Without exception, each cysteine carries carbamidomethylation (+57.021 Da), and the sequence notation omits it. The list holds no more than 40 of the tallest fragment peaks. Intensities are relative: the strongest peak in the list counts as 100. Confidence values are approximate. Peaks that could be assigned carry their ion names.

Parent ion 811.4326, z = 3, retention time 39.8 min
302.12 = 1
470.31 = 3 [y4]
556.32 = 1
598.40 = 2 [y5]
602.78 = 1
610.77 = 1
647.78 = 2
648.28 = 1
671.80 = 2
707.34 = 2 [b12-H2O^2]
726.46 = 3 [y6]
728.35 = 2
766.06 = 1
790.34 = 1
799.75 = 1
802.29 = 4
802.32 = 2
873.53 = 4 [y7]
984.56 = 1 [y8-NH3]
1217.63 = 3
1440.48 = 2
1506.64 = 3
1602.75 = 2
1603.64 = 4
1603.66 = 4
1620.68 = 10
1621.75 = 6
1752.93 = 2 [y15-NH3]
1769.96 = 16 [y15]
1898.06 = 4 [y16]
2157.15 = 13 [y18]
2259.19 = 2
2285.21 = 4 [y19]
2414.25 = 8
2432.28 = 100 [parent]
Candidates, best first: {"FQMQKPVQQTSQQFQKPVVR": "strong, 90%"}
Modified residues: none
Molecular formula: C108H174N32O30S
Calculated monoisotopic mass: 2431.2794 Da
Mass error: -1.4 ppm
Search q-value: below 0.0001
Residues the ladder does not order: M3-Q4, P6-Q13, P17-R20

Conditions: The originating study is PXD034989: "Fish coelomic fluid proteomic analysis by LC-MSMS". Enzyme used for proteolysis: trypsin. Acquired on timsTOF Pro.